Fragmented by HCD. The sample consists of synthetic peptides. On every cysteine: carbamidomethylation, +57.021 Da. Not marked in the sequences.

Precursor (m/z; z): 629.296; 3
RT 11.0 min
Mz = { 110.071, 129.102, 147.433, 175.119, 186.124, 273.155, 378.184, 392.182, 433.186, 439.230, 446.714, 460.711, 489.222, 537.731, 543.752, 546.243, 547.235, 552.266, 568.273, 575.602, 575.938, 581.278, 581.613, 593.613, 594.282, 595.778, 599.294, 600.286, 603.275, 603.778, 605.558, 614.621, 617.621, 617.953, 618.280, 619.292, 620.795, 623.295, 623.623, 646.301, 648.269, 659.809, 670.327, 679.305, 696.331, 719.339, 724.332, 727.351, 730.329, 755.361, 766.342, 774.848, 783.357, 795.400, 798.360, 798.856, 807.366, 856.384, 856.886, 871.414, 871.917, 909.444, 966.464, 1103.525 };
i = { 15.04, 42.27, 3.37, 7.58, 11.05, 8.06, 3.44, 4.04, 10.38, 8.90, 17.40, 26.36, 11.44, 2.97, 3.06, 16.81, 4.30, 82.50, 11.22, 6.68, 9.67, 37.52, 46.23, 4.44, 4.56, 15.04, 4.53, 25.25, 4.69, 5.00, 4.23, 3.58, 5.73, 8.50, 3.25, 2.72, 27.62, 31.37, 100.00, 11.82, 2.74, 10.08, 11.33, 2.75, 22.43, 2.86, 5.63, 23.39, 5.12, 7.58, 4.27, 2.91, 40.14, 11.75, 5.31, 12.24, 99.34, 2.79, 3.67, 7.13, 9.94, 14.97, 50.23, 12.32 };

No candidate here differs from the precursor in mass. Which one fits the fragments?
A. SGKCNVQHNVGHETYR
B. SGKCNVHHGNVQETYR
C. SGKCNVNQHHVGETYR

Answer: B
Matched fragment ions of the b and y series: 16 for A, 27 for B and 16 for C.

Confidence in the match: 0.99
Fragment annotation:
110.071 H immonium
175.119 y1
186.124 GK internal
273.155 b3
392.182 b7^2
433.186 b4
439.230 y3
446.714 y7-17^2
460.711 b8^2
489.222 b9^2
537.731 b10-17^2
543.752 y9-17^2
546.243 b10^2
552.266 y9^2
568.273 y4
581.278 y14^3
581.613 y14^3 M+1
595.778 b11^2
600.286 y15^3
620.795 y10^2
623.295 parent-18^3
623.623 parent-17^3
646.301 b6
659.809 b12^2
670.327 y11^2
679.305 y5-17
696.331 y5
724.332 b13^2
727.351 y12^2
755.361 a7
774.848 b14^2
783.357 b7
795.400 y6
798.360 y13-18^2
798.856 y13-17^2
807.366 y13^2
856.384 b15^2
856.886 b15^2 M+1
871.414 y14^2
871.917 y14^2 M+1
909.444 y7
966.464 y8
1103.525 y9